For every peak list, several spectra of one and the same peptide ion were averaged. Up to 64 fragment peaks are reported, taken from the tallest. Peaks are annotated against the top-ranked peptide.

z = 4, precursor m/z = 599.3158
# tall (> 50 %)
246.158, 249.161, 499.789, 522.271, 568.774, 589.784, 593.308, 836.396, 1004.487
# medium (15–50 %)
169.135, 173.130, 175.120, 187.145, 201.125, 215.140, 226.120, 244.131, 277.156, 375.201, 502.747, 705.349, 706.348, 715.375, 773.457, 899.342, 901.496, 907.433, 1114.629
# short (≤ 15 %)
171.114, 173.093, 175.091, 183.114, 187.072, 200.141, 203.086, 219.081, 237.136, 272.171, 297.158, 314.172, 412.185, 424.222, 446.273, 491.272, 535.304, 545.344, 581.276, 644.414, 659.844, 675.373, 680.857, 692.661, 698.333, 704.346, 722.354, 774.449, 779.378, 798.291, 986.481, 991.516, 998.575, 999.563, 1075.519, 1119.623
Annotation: 171.114: internal VA; 173.093: internal TA; 173.130: internal TV-CO; 175.120: y1+; 183.114: internal TV-H2O; 187.072: internal GE; 201.125: internal TV; 226.120: internal PAG; 244.131: internal DK; 246.158: y2+; 249.161: a2+; 277.156: b2+; 297.158: y5++; 375.201: y3+; 412.185: internal PAGGE; 502.747: y10++; 522.271: y4+; 593.308: y5+; 704.346: y6-H2O+; 722.354: y6+; 779.378: y7+; 836.396: y8+; 907.433: y9+; 986.481: y10-H2O+; 1004.487: y10+; 1075.519: y11+; 1119.623: b10+
Peptide call: LYTALRGTDKTVAPAGGEAFEAR
Confidence in the match: secure
Molecular formula: C105H168N30O34
Share of listed intensity explained: 51%
Bond coverage: 13 of 22
Protein match: Cysteine--tRNA ligase (cysS, P21888)
Protein positions: 319-341
Residues the ladder does not order: L1-Y2, T3-K10, T11-V12

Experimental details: Sample from Escherichia coli. Fragmentation was done with HCD.